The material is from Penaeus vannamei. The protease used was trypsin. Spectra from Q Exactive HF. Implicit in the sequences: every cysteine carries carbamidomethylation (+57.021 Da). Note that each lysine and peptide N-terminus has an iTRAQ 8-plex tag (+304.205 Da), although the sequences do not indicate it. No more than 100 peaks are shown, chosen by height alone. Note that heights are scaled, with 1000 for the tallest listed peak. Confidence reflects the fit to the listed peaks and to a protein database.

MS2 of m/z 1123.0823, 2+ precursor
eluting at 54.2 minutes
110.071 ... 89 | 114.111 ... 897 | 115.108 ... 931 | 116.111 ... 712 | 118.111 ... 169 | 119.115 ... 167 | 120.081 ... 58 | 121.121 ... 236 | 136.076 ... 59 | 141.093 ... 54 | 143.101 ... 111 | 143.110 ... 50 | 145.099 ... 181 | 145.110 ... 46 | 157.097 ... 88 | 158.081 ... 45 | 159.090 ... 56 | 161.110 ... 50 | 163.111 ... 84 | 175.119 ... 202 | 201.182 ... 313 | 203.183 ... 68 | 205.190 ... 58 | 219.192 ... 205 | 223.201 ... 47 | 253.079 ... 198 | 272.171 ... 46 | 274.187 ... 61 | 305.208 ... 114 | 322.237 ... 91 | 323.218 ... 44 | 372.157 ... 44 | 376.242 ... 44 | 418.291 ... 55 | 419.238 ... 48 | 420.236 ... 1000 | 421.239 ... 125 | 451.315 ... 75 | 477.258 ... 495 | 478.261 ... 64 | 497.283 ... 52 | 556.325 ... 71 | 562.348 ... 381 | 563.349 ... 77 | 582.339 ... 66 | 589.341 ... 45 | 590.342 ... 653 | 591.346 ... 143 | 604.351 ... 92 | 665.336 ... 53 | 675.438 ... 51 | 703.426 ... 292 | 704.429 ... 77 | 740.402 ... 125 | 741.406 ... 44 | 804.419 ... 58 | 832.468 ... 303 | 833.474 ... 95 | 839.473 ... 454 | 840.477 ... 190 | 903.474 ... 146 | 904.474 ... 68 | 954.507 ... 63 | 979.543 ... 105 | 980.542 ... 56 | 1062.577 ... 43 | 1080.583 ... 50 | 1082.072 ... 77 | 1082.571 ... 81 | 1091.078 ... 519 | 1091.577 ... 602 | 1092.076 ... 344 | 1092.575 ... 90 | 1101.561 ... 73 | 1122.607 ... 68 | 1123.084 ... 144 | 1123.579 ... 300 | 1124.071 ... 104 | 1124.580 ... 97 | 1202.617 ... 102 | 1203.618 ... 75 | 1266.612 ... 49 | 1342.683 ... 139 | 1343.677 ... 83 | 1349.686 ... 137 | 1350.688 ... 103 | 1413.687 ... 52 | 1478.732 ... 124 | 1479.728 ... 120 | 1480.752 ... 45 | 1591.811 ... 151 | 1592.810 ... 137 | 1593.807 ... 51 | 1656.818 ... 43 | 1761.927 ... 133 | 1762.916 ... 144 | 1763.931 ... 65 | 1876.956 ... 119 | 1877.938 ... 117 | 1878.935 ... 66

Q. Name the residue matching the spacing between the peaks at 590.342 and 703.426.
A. The step is 113.084; leucine or isoleucine (L/I) has residue mass 113.084 and matches it.

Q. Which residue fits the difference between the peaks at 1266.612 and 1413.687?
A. Peak-to-peak difference 147.075; matches phenylalanine (F), residue mass 147.068.

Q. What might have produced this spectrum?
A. DGIIEFTFDVGTGPAM[+15.9949]VR
P(correct): 99%

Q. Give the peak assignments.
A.
114.111 → reporter ion
115.108 → reporter ion
116.111 → reporter ion
118.111 → reporter ion
119.115 → reporter ion
121.121 → reporter ion
157.097 → int. VG
175.119 → y1
274.187 → y2
420.236 → b1
421.239 → b1 M+1
477.258 → b2
478.261 → b2 M+1
562.348 → a3
563.349 → a3 M+1
582.339 → y6-CH4SO
590.342 → b3
591.346 → b3 M+1
675.438 → a4
703.426 → b4
704.429 → b4 M+1
740.402 → y8-CH4SO
741.406 → y8-CH4SO M+1
804.419 → y8
832.468 → b5
833.474 → b5 M+1
839.473 → y9-CH4SO
840.477 → y9-CH4SO M+1
903.474 → y9
904.474 → y9 M+1
979.543 → b6
980.542 → b6 M+1
1062.577 → b7-H2O
1080.583 → b7
1091.078 → precursor-CH4SO 2+
1091.577 → precursor-CH4SO 2+ M+1
1092.076 → precursor-CH4SO 2+ M+2
1092.575 → precursor-CH4SO 2+ M+3
1101.561 → y11-CH4SO
1202.617 → y12-CH4SO
1203.618 → y12-CH4SO M+1
1266.612 → y12
1342.683 → b9
1343.677 → b9 M+1
1349.686 → y13-CH4SO
1350.688 → y13-CH4SO M+1
1413.687 → y13
1478.732 → y14-CH4SO
1479.728 → y14-CH4SO M+1
1480.752 → b11-H2O
1591.811 → y15-CH4SO
1592.810 → y15-CH4SO M+1
1593.807 → y15-CH4SO M+2
1656.818 → b13